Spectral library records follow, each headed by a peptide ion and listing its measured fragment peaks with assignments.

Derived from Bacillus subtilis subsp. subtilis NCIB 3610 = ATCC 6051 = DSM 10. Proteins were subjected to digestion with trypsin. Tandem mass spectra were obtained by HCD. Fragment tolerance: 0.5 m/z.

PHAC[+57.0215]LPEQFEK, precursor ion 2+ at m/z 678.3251
m/z = 235.1 h = 100 id = b2
m/z = 777.2 h = 40 id = y6
m/z = 355.1 h = 32
m/z = 629.9 h = 23 id = y10(2+)
m/z = 1121.5 h = 22 id = y9
m/z = 579.2 h = 21 id = b5
m/z = 207.1 h = 17 id = a2
m/z = 551.2 h = 16 id = y4
m/z = 423.2 h = 16 id = y3
m/z = 258.2 h = 15 id = y2-H2O
m/z = 276.2 h = 15 id = y2
m/z = 209.1 h = 14
m/z = 1122.5 h = 14 id = y9 M+1
m/z = 634.8 h = 14
m/z = 466.2 h = 13 id = b4
m/z = 1050.4 h = 12 id = y8
m/z = 534.2 h = 12 id = y4-NH3
m/z = 306.2 h = 12 id = b3
m/z = 236.1 h = 12
m/z = 660.1 h = 11
m/z = 227.2 h = 10
m/z = 482.2 h = 10
m/z = 260.1 h = 9
m/z = 778.3 h = 9 id = y6 M+1
m/z = 890.3 h = 8 id = y7
m/z = 240.0 h = 8
m/z = 631.1 h = 8
m/z = 244.1 h = 8
m/z = 650.3 h = 7
m/z = 369.1 h = 6
m/z = 621.0 h = 6
m/z = 333.2 h = 6
m/z = 1051.5 h = 6 id = y8 M+1
m/z = 565.2 h = 6
m/z = 488.1 h = 6
m/z = 410.2 h = 6
m/z = 933.4 h = 6 id = b8
m/z = 428.1 h = 5
m/z = 533.2 h = 5 id = y4-H2O
m/z = 387.2 h = 5
m/z = 397.2 h = 5
m/z = 661.2 h = 5
m/z = 523.2 h = 5
m/z = 277.1 h = 5
m/z = 502.9 h = 5
m/z = 419.2 h = 5
m/z = 760.3 h = 5 id = y6-NH3
m/z = 562.2 h = 5
m/z = 492.0 h = 5
m/z = 249.1 h = 4
m/z = 464.1 h = 4
m/z = 232.1 h = 4
m/z = 352.2 h = 4
m/z = 474.2 h = 4
m/z = 307.2 h = 4
m/z = 632.3 h = 4
m/z = 836.3 h = 4
m/z = 288.1 h = 4 id = b3-H2O
m/z = 327.2 h = 4
m/z = 237.1 h = 4
m/z = 375.2 h = 4
m/z = 231.1 h = 4
m/z = 217.2 h = 4 id = b2-H2O
m/z = 356.1 h = 4
How sure: 99%

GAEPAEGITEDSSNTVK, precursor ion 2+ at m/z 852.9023
m/z = 980.4 h = 100 id = y9
m/z = 724.5 h = 66 id = y14(2+)
m/z = 1150.5 h = 63 id = y11
m/z = 298.2 h = 51
m/z = 355.1 h = 47 id = b4
m/z = 1151.5 h = 30 id = y11 M+1
m/z = 981.5 h = 28 id = y9 M+1
m/z = 635.1 h = 27 id = y6
m/z = 258.1 h = 24 id = b3
m/z = 879.3 h = 23 id = y8
m/z = 440.3 h = 22 id = y8(2+)
m/z = 750.2 h = 17 id = y7
m/z = 468.1 h = 16
m/z = 1093.5 h = 15 id = y10
m/z = 426.3 h = 15 id = b5
m/z = 227.2 h = 12
m/z = 246.2 h = 11 id = y2
m/z = 201.1 h = 11
m/z = 715.4 h = 10 id = y14-H2O(2+)
m/z = 347.2 h = 10 id = y3
m/z = 555.1 h = 10 id = b6
m/z = 548.2 h = 9 id = y5
m/z = 461.2 h = 9 id = y4
m/z = 698.1 h = 8
m/z = 356.1 h = 8 id = b4 M+1
m/z = 962.6 h = 8
m/z = 636.2 h = 8 id = y6 M+1
m/z = 252.0 h = 7
m/z = 383.1 h = 7
m/z = 372.1 h = 7
m/z = 466.1 h = 6
m/z = 569.1 h = 6
m/z = 612.2 h = 6 id = b7
m/z = 270.2 h = 6
m/z = 272.2 h = 6
m/z = 299.2 h = 6
m/z = 617.3 h = 6 id = y6-H2O
m/z = 398.1 h = 6 id = a5
m/z = 813.2 h = 6
m/z = 601.5 h = 6
m/z = 751.2 h = 5 id = y7 M+1
m/z = 280.1 h = 5
m/z = 284.1 h = 5
m/z = 880.3 h = 5 id = y8 M+1
m/z = 1132.4 h = 5 id = y11-H2O
m/z = 343.1 h = 5
m/z = 329.1 h = 5 id = y3-H2O
m/z = 441.1 h = 5
m/z = 618.3 h = 4
m/z = 444.1 h = 4 id = y4-NH3
m/z = 595.5 h = 4
m/z = 337.1 h = 4 id = b4-H2O
m/z = 585.1 h = 4
m/z = 226.0 h = 4
m/z = 381.2 h = 4
m/z = 551.1 h = 4
m/z = 527.1 h = 4 id = a6
m/z = 326.1 h = 4
m/z = 541.2 h = 4
m/z = 1094.6 h = 4 id = y10 M+1
m/z = 634.1 h = 4
m/z = 616.3 h = 4
m/z = 707.1 h = 4
m/z = 310.1 h = 4
How sure: 99%

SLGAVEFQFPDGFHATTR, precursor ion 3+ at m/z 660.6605
m/z = 812.9 h = 100
m/z = 1001.4 h = 99 id = y9
m/z = 381.2 h = 91
m/z = 244.1 h = 80
m/z = 226.1 h = 61
m/z = 258.1 h = 56 id = b3
m/z = 1002.5 h = 56 id = y9 M+1
m/z = 396.2 h = 54
m/z = 276.1 h = 50 id = y2
m/z = 718.9 h = 49
m/z = 501.3 h = 49 id = y9(2+)
m/z = 574.9 h = 43 id = y10(2+)
m/z = 669.3 h = 43
m/z = 235.2 h = 39
m/z = 1148.6 h = 35 id = y10
m/z = 284.2 h = 35
m/z = 329.2 h = 34 id = b4
m/z = 789.3 h = 33 id = y7
m/z = 294.1 h = 31
m/z = 311.2 h = 31 id = b4-H2O
m/z = 1062.5 h = 28
m/z = 528.2 h = 27
m/z = 201.1 h = 26 id = b2
m/z = 586.8 h = 26
m/z = 869.4 h = 26
m/z = 339.1 h = 25
m/z = 778.3 h = 24
m/z = 531.7 h = 23
m/z = 784.4 h = 23
m/z = 654.8 h = 22 id = p-H2O(3+)
m/z = 387.1 h = 22
m/z = 229.2 h = 22
m/z = 231.1 h = 21
m/z = 259.1 h = 21
m/z = 630.0 h = 21
m/z = 925.5 h = 20
m/z = 984.5 h = 20
m/z = 207.1 h = 19
m/z = 253.3 h = 19
m/z = 448.3 h = 19 id = y4
m/z = 288.2 h = 18
m/z = 405.1 h = 18
m/z = 585.2 h = 18 id = y5
m/z = 395.3 h = 18 id = y7(2+)
m/z = 363.2 h = 18
m/z = 249.1 h = 17
m/z = 595.8 h = 17
m/z = 1097.4 h = 17
m/z = 227.1 h = 17
m/z = 266.1 h = 16
m/z = 826.7 h = 16 id = y14(2+)
m/z = 397.2 h = 15
m/z = 301.1 h = 15 id = a4
m/z = 641.3 h = 15
m/z = 357.1 h = 14
m/z = 748.7 h = 14
m/z = 957.3 h = 14
m/z = 382.2 h = 14
m/z = 228.1 h = 14
m/z = 379.1 h = 13
m/z = 803.9 h = 13
m/z = 216.1 h = 13
m/z = 890.7 h = 13 id = y16(2+)
m/z = 377.2 h = 13 id = y3
How sure: 99%